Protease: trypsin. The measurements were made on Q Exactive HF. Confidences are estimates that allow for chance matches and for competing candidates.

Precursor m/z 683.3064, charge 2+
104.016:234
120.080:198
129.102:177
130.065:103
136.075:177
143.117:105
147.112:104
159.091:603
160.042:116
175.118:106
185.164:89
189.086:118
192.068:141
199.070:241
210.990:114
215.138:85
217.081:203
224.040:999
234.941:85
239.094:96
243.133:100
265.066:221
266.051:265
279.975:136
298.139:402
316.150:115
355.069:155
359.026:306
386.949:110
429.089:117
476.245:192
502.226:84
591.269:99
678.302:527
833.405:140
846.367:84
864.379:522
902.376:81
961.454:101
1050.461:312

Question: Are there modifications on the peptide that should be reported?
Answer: The answer is no.

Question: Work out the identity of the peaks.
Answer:
ion	m/z
y1-H2O	129.10
y1	147.11
imm W	159.09
a2	189.09
b2-H2O	199.07
b2	217.08
b3-H2O	298.14
b3	316.15
y5	476.25
b4	502.23
y6	591.27
y7	678.30
y8-H2O	846.37
y8	864.38
y9	1050.46

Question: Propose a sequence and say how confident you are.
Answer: DTVWWSDNGTGK - 0.99

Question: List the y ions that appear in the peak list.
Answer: y1, y5, y6, y7, y8 and y9.